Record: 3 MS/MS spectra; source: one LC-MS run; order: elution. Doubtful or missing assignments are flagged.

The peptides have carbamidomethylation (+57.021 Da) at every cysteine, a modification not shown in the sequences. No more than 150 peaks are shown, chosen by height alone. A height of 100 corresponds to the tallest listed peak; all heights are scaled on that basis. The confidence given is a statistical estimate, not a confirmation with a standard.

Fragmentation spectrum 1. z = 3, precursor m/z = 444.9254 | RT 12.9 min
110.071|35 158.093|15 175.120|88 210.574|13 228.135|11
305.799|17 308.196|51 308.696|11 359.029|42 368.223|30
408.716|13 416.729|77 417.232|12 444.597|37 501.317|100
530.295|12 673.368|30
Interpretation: IRRPHGN(+0.98)GGIVR
Probability: 0.80
Annotated peaks: 110.071 (imm. H) | 158.093 (y1-NH3) | 175.120 (y1) | 228.135 (int GGI) | 416.729 (b7++) | 417.232 (b7++ 13C) | 501.317 (y5) | 530.295 (b10++) | 673.368 (y7)

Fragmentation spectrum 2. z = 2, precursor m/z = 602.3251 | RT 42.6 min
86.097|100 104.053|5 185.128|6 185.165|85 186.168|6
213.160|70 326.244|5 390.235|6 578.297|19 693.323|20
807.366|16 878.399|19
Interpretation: VLIANN(+0.98)GMAATK
Probability: 0.98
Mods: deamidation on N6
Calculated monoisotopic mass: 1202.6329 Da
Matched intensity: 100%
Bond coverage: 6 of 11
Stretches of unproven order: V1-L2, G7-M8, A9-K12
Annotated peaks: 86.097 (imm. L/I) | 104.053 (imm. M) | 185.128 (int IA) | 185.165 (a2) | 186.168 (a2 13C) | 213.160 (b2) | 326.244 (b3) | 390.235 (y4) | 578.297 (y6) | 693.323 (y7) | 807.366 (y8) | 878.399 (y9)

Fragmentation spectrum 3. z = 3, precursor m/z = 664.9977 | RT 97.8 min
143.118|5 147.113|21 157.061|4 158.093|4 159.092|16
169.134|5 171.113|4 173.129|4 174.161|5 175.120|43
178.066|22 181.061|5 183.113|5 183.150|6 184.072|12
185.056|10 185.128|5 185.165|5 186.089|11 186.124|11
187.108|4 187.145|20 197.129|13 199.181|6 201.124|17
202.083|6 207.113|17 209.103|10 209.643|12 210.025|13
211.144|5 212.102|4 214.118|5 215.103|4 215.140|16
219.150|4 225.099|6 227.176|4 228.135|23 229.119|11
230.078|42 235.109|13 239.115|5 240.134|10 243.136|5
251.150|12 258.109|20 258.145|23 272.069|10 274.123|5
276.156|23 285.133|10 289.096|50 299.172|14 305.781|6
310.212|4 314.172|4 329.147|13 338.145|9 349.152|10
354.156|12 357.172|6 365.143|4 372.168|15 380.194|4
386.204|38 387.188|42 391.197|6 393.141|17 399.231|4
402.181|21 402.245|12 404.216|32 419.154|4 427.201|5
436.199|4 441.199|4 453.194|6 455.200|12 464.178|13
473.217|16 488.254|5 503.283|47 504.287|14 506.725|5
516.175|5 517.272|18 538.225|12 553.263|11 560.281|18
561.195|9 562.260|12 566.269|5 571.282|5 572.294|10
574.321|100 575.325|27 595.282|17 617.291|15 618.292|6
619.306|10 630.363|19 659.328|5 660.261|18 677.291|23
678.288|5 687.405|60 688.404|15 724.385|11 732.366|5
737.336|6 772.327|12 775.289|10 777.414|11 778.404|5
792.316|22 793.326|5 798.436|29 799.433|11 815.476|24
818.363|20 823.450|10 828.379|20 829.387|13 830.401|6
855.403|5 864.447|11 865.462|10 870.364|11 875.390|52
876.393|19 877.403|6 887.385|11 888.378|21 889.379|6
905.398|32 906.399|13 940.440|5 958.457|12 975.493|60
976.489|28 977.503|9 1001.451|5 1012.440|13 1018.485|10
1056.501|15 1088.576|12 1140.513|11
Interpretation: NN(+0.98)YANVDLICQIAVQEK
Probability: 0.75
Competing matches: N(+0.98)NYANVDLICQIAVQEK 0.20
The fragments leave the site open.
Annotated peaks, assuming the first: 143.118 (int AV-CO) | 147.113 (y1) | 158.093 (int AN-CO) | 171.113 (int AV) | 185.128 (int IA) | 186.089 (int AN) | 186.124 (int NV-CO) | 187.108 (int VD-CO) | 199.181 (int LI-CO) | 201.124 (int DL-CO) | 202.083 (a2) | 207.113 (int YA-CO) | 214.118 (int NV) | 215.103 (int VD) | 227.176 (int LI) | 228.135 (int VQ) | 229.119 (int DL) | 230.078 (b2) | 235.109 (int YA) | 258.109 (int QE) | 258.145 (y2-H2O) | 274.123 (int IC) | 276.156 (y2) | 289.096 (int CQ) | 299.172 (int AVQ) | 329.147 (int NVD) | 349.152 (int YAN) | 365.143 (a3) | 386.204 (y3-H2O) | 387.188 (y3-NH3) | 393.141 (b3) | 399.231 (y7-H2O++) | 402.181 (int ICQ) | 404.216 (y3) | 464.178 (b4) | 473.217 (int CQIA) | 488.254 (y8++) | 503.283 (y4) | 504.287 (y4 13C) | 561.195 (b5-NH3) | 574.321 (y5) | 575.325 (y5 13C) | 660.261 (b6-NH3) | 677.291 (b6) | 678.288 (b6 13C) | 687.405 (y6) | 688.404 (y6 13C) | 775.289 (b7-NH3) | 792.316 (b7) | 798.436 (y7-NH3) | 799.433 (y7-NH3 13C) | 877.403 (a8) | 887.385 (b8-H2O) | 888.378 (b8-NH3) | 889.379 (b8-NH3 13C) | 905.398 (b8) | 906.399 (b8 13C) | 975.493 (y8) | 976.489 (y8 13C) | 1001.451 (b9-NH3) | 1018.485 (b9) | 1088.576 (y9)

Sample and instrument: Organism: Toxoplasma gondii RH. The proteins underwent trypsin digestion. For these measurements the instrument was Q Exactive.